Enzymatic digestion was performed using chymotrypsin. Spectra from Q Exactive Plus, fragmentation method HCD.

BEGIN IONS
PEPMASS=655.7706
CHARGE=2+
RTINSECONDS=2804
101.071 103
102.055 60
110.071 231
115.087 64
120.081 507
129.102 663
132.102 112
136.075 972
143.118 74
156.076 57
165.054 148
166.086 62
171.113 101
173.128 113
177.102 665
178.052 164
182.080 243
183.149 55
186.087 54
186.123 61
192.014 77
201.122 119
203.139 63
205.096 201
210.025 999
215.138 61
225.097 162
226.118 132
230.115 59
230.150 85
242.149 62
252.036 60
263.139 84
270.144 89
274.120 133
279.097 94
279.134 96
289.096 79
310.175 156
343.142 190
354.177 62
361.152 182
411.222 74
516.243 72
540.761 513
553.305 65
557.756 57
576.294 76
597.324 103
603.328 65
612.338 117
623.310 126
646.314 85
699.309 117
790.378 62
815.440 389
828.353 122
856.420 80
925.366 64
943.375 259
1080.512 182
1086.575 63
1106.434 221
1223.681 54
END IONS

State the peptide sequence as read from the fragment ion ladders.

The precursor sits at m/z 655.7706 with charge 2+, so the neutral mass is 1309.527 Da.

Here is the y series, read from the C-terminus and starting from water plus a proton (19.018):
y1 182.080: +163.062 = Y
y2 310.175: +128.095 = K
y3 411.222: +101.047 = T
y5 699.309: +288.087 = a gap that could be C(+57.02) + Q
y6 828.353: +129.044 = E
y7 943.375: +115.022 = D
y8 1106.434: +163.059 = Y
The whole peptide (MH+) lies 204.10 above the last y ion, matching a gap that could be F + G

Combined: <204.10>YDE<288.087>TKY. These steps give only the mass of each gap.

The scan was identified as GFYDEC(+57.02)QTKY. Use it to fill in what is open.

204.10 = GF (calculated 204.090)
288.087 = C(+57.02)Q (calculated 288.089)
Calculated mass 1309.529 Da; observed 1309.527 Da.

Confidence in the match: almost certain
Annotated peaks: 182.080 -> y1+; 310.175 -> y2+; 411.222 -> y3+; 699.309 -> y5+; 828.353 -> y6+; 943.375 -> y7+; 1106.434 -> y8+; 205.096 -> b2+; 925.366 -> y7-H2O+; 177.102 -> a2+; 101.071 -> Imm-Q; 102.055 -> Imm-E; 120.081 -> Imm-F; 136.075 -> Imm-Y